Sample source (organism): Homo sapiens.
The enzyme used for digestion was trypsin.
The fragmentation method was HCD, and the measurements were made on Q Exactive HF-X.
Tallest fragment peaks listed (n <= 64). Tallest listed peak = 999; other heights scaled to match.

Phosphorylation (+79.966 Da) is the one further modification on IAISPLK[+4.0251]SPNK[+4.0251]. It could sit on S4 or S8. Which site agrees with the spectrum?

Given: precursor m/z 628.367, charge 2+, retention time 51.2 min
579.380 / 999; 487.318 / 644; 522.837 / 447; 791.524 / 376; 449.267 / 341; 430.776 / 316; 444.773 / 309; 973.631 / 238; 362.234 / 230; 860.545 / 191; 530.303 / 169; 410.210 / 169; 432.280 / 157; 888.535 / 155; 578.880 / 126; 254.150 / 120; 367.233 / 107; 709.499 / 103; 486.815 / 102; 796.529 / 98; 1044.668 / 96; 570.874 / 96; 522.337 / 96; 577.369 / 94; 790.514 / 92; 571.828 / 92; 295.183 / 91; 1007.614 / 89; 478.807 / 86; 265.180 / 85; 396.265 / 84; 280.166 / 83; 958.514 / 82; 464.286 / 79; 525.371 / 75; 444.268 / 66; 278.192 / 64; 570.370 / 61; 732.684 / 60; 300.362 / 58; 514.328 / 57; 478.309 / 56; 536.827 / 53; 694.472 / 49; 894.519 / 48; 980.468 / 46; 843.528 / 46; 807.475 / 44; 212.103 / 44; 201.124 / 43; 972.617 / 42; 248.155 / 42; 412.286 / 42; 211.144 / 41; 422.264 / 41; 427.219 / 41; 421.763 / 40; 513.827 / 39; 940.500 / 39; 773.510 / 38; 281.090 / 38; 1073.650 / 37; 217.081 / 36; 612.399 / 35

There is a fit between y7 2+ at 396.265, y4 at 449.267 and y7 at 791.524 and S4, and none between y7 2+ at 396.265, y4 at 449.267 and y7 at 791.524 and S8. The peptide is IAIS[+79.9663]PLK[+4.0251]SPNK[+4.0251]; the site is S4.

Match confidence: 0.99
Fragment matches:
| m/z | ion |
|---|---|
| 211.144 | internal PL |
| 212.103 | internal PN |
| 248.155 | y2-NH3 |
| 265.180 | y2 |
| 281.090 | internal IS[+79.9663] |
| 362.234 | y3 |
| 367.233 | b4-H3PO4 |
| 396.265 | y7 2+ |
| 430.776 | y8-H3PO4 2+ |
| 449.267 | y4 |
| 464.286 | b5-H3PO4 |
| 487.318 | y9-H3PO4 2+ |
| 522.837 | y10-H3PO4 2+ |
| 571.828 | y10 2+ |
| 577.369 | b6-H3PO4 |
| 579.380 | p-H3PO4 2+ |
| 694.472 | y6 |
| 709.499 | b7-H3PO4 |
| 773.510 | y7-H2O |
| 791.524 | y7 |
| 796.529 | b8-H3PO4 |
| 807.475 | b7 |
| 860.545 | y8-H3PO4 |
| 958.514 | y8 |
| 973.631 | y9-H3PO4 |
| 1007.614 | b10-H3PO4 |
| 1044.668 | y10-H3PO4 |